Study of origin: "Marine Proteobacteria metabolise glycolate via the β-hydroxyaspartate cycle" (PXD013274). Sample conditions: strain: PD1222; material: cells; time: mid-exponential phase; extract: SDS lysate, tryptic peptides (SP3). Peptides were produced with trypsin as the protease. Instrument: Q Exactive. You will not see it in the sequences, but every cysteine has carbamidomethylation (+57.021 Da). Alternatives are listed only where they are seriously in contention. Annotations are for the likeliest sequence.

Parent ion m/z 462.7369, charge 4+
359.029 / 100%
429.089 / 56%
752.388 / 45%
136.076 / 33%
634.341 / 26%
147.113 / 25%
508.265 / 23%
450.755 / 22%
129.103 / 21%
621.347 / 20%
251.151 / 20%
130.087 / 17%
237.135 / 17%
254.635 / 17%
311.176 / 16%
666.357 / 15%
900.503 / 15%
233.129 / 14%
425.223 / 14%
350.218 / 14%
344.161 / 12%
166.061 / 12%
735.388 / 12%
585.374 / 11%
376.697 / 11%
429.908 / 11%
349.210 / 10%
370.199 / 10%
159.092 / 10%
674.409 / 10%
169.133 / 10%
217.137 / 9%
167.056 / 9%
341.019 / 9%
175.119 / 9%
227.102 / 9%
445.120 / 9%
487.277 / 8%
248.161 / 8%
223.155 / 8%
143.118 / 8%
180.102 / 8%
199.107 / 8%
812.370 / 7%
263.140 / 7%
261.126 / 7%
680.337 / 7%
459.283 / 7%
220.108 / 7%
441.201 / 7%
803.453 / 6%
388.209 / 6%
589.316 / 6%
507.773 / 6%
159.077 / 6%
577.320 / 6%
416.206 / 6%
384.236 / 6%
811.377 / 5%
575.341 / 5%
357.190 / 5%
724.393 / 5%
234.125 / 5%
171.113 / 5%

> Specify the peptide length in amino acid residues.
16 amino acid residues.

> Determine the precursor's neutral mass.
1846.918 Da, calculated as (m/z − 1.00728) × 4.

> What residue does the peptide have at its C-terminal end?
Lysine, K.

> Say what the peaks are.
| m/z | ion |
|---|---|
| 147.11 | y1 |
| 248.16 | y2 |
| 349.21 | y3 |
| 577.32 | y5 |
| 634.34 | y6 |
| 735.39 | y7 |
| 508.27 | b4 |
| 254.64 | b4^2 |
| 621.35 | b5 |
| 311.18 | b5^2 |
| 752.39 | b6 |
| 376.70 | b6^2 |
| 425.22 | b7^2 |
| 129.10 | y1-H2O |
| 130.09 | y1-NH3 |
| 724.39 | a6 |
| 136.08 | immonium Y |

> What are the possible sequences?
* VRHDIMPYTTGIDTTK (99%)
Probably co-isolated: VHLHPEVDVTIK (3+), giving b2 237.14, b3 350.22, b4 487.28, y5 575.34, y6 674.41, y7 803.45, y8 900.50